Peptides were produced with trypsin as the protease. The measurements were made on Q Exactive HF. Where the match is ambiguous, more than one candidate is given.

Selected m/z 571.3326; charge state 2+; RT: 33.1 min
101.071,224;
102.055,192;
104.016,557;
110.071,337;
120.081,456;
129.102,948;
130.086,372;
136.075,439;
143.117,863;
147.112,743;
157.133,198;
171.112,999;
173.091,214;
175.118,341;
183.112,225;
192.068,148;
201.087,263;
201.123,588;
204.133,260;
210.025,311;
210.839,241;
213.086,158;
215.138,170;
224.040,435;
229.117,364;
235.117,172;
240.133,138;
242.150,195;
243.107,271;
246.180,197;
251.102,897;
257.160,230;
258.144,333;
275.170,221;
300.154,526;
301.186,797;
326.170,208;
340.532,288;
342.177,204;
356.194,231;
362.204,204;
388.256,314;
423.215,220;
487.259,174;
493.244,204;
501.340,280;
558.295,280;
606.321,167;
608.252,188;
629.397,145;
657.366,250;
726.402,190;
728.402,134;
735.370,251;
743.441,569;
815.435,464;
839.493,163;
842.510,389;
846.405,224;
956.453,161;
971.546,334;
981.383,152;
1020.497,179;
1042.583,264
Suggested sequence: VAEVNQLLQK
Probability: 99%
Molecular formula: C50H88N14O16
Monoisotopic mass: 1140.6503 Da
Error: +0.3 ppm
Precursor neutral mass: 1140.651 Da
Fragment ions: immonium Q (101.071), immonium E (102.055), y1-H2O (129.102), y1-NH3 (130.086), a2 (143.117), y1 (147.112), b2 (171.112), y2-H2O (257.160), y2-NH3 (258.144), y2 (275.170), b3 (300.154), internal VNQ (342.177), internal NQL (356.194), y3 (388.256), y4 (501.340), y5 (629.397), y6-NH3 (726.402), y6 (743.441), y7 (842.510), y8 (971.546), y9 (1042.583)